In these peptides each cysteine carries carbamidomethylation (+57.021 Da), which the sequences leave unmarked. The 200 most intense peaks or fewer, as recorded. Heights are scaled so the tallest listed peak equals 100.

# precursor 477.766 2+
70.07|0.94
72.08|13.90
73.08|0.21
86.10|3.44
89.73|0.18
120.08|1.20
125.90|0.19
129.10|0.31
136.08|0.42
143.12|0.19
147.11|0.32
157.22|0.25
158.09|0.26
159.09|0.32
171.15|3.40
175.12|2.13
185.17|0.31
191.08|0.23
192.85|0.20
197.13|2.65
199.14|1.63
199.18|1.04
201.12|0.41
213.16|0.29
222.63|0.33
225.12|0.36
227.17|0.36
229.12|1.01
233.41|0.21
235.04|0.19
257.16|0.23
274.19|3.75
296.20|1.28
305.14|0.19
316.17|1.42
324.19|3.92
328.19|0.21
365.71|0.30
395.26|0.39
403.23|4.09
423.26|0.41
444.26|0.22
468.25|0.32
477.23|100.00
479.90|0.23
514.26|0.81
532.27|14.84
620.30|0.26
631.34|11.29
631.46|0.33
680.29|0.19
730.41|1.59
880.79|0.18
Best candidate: [Gln->pyro-Glu]-QIVVEEVR (prob. 99%)
PTMs: cyclisation to pyroglutamate on the N-terminus; Elemental formula: C42H71N11O14; Explained intensity: 41%; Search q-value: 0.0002
Fragment assignments:
mz,ion
72.08,immonium V
73.08,immonium V M+1
86.10,immonium L/I
158.09,y1-NH3
171.15,internal VV-CO
175.12,y1
185.17,internal IV-CO
197.13,a2
199.14,internal VV
201.12,internal VE-CO
213.16,internal IV
225.12,b2
229.12,internal VE
257.16,y2-NH3
274.19,y2
296.20,a3
316.17,y5++
324.19,b3
328.19,internal VVE
365.71,y6++
395.26,a4
403.23,y3
423.26,b4
514.26,y4-H2O
532.27,y4
631.34,y5
730.41,y6

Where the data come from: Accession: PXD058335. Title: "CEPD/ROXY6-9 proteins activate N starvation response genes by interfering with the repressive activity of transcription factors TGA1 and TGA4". The material is from Arabidopsis thaliana. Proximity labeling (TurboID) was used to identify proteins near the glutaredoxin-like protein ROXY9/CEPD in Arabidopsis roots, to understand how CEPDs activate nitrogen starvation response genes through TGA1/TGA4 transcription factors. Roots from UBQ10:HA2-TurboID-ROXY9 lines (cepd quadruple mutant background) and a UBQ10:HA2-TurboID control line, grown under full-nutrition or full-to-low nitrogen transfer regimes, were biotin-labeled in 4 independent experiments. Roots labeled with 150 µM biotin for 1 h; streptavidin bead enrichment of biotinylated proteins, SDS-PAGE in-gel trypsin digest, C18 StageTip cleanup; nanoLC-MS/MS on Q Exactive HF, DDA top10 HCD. Proteolysis was carried out with trypsin. Instrument: Q Exactive HF. Fragment peaks have been charge-reduced to 1+ wherever their charge could be determined.